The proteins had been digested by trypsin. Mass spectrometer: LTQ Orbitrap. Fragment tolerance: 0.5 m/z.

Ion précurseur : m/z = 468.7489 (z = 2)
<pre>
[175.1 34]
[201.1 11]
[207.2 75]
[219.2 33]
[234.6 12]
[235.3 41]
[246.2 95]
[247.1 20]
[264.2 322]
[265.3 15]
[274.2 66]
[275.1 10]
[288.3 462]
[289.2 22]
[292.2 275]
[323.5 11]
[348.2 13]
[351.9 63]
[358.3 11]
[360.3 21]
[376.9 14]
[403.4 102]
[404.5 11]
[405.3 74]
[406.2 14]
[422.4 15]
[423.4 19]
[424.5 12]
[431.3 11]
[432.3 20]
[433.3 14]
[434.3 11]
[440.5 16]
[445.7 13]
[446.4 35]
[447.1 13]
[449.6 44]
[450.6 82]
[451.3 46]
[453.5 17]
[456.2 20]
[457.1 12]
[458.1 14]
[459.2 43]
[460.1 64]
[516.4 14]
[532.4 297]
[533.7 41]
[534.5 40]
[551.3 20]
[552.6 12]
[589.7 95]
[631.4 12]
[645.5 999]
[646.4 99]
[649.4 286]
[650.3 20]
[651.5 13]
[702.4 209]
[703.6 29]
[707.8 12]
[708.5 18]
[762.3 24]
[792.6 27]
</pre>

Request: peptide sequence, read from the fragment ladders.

The precursor's neutral mass is 935.483 Da, given m/z 468.7489 and charge 2+.

y series from the C-terminal end, starting value H2O + H+ (19.018):
y1 175.1: +156.1 = R
y2 288.3: +113.2 = L/I
y3 403.4: +115.1 = D
y4 532.4: +129.0 = E
y5 645.5: +113.1 = L/I
y6 792.6: +147.1 = F
How far from the last y ion to MH+? 143.9 = S with the terminal +57.02

Reading the b ions from the N-terminus, with a proton (1.007) as the start:
b2 292.2: +291.2 = possibly C(+57.02) + M, or K/Q + Y
b3 405.3: +113.1 = L/I
b5 649.4: +244.1 = possibly D + E, or F + P, or L/I + M, or M(+15.99) + P
Whole peptide (MH+, less water) minus the last b ion: 269.1 = possibly L/I + R

Peptide: (cam)-SFLEDIR | calculated mass: 935.471 Da. Note that the steps do not separate L from I.

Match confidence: 0.85
Peak identities: 175.1 (y1), 288.3 (y2), 403.4 (y3), 532.4 (y4), 645.5 (y5), 792.6 (y6), 292.2 (b2), 405.3 (b3), 649.4 (b5), 274.2 (b2-H2O), 264.2 (a2), 404.5 (y3 iso1), 406.2 (b3 iso1), 646.4 (y5 iso1), 650.3 (b5 iso1)